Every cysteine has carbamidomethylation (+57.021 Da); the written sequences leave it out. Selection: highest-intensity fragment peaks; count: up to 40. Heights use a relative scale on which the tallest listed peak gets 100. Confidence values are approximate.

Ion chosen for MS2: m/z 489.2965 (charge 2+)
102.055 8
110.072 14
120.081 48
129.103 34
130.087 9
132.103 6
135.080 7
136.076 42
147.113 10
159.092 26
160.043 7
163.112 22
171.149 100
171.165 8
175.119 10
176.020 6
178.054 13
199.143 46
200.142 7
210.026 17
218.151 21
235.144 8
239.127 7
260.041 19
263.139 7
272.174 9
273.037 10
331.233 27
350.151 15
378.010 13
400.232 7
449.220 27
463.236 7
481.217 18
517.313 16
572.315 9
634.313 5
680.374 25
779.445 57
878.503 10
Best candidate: VVVYWLAK (prob. 0.99)
Elemental formula: C50H76N10O10
Calculated mass: 976.5746 Da
Mass error: +3.9 ppm
Neutral mass: 976.578 Da
What each peak is: 147.113 is y1, 218.151 is y2, 331.233 is y3, 517.313 is y4, 680.374 is y5, 779.445 is y6, 878.503 is y7, 199.143 is b2, 129.103 is y1-18, 130.087 is y1-17, 171.149 is a2, 235.144 is int(VY-28), 263.139 is int(VY), 350.151 is int(YW), 449.220 is int(VYW), 463.236 is int(YWL), 136.076 is immonium Y, 159.092 is immonium W

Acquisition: The digest was prepared with trypsin. Fragmentation: HCD; instrument: Q Exactive.